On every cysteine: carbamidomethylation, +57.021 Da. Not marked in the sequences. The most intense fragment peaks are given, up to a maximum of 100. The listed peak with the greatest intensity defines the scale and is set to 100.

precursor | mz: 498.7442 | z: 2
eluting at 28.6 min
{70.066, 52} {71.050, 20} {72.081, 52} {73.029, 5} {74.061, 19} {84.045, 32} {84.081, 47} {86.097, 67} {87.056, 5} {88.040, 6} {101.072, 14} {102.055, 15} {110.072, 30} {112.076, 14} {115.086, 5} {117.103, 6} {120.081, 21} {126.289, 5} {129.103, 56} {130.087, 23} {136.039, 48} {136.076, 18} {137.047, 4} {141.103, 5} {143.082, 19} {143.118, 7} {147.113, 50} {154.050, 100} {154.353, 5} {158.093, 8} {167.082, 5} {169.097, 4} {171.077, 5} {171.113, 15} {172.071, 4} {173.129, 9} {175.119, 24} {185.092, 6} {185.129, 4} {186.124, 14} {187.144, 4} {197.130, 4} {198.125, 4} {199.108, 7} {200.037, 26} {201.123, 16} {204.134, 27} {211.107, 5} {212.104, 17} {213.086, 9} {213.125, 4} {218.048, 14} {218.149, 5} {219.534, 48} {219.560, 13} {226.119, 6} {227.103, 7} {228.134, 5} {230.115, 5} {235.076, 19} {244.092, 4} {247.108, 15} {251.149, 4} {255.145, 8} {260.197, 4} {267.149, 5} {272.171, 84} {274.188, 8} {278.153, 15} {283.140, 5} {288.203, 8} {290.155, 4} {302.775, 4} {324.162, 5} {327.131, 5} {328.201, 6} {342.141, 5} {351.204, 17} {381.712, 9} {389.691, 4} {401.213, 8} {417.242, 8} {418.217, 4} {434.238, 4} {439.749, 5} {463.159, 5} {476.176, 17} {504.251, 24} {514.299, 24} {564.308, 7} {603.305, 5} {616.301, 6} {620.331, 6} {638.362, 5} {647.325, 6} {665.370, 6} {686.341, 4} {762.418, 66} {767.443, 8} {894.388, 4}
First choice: SM[Oxidation]PTFAQAK [99%]
Mods: oxidation on M2; Precursor error: -0.8 ppm; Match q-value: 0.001; Source protein: RE03785p (Ugt37D1, Q8SZD9)
Fragment ions:
| m/z | ion |
|---|---|
| 70.066 | P immonium |
| 74.061 | T immonium |
| 84.045 | Q-NH3 immonium |
| 84.081 | K-NH3 immonium |
| 101.072 | Q immonium |
| 120.081 | F immonium |
| 129.103 | y1-H2O |
| 130.087 | y1-NH3 |
| 147.113 | y1 |
| 171.077 | b2-CH4SO |
| 201.123 | y2-NH3 |
| 218.149 | y2 |
| 235.076 | b2 |
| 328.201 | y3-H2O |
| 381.712 | y7^2+ |
| 417.242 | y4 |
| 564.308 | y5 |
| 665.370 | y6 |
| 762.418 | y7 |

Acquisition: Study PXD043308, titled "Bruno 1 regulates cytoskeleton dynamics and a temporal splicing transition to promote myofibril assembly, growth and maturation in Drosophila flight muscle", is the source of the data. The sample was sourced from Drosophila melanogaster. Conditions of this sample: material: flight muscle. The proteins underwent trypsin digestion. The measurements used Q Exactive HF as the mass spectrometer and HCD for fragmentation.